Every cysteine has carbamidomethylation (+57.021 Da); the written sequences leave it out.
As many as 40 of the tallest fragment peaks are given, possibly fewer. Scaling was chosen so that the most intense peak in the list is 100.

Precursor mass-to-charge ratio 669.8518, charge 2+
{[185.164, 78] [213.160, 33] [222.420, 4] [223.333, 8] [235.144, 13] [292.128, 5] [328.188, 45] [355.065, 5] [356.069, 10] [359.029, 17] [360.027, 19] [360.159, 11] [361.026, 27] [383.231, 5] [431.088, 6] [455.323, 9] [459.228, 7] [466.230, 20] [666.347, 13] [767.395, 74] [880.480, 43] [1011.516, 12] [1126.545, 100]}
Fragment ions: 185.16 = a2, 213.16 = b2, 328.19 = b3, 360.16 = internal LDM, 459.23 = b4, 466.23 = y4, 666.35 = y6, 767.40 = y7, 880.48 = y8, 1011.52 = y9, 1126.55 = y10
Putative peptide: VLDMITSIFGDK (secure, 99%)
PTMs: none
Molecular formula: C60H99N13O19S
Intensity explained: 77%
Cleavages seen: 6 of 11
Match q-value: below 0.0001
Protein: Putative NorQ like ATPase (NVIE_017710, A0A060HLD6)
Position in protein: 265-276
Taxon: Nitrososphaera viennensis
Measured neutral mass: 1337.689 Da
Order not fixed by the main ion series: V1-L2, S7-I8, F9-K12

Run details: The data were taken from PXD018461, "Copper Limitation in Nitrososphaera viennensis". The sample comes from Nitrososphaera viennensis EN76. Sample details: strain: EN76; material: cells; treatment: copper limitation (TETA chelator); time: 13 days; extract: TRIzol protein extract. The proteins underwent trypsin digestion. Measured on Q Exactive Plus. Peaks come from MaxQuant's processed lists, in which most multiply charged fragments are given as 1+.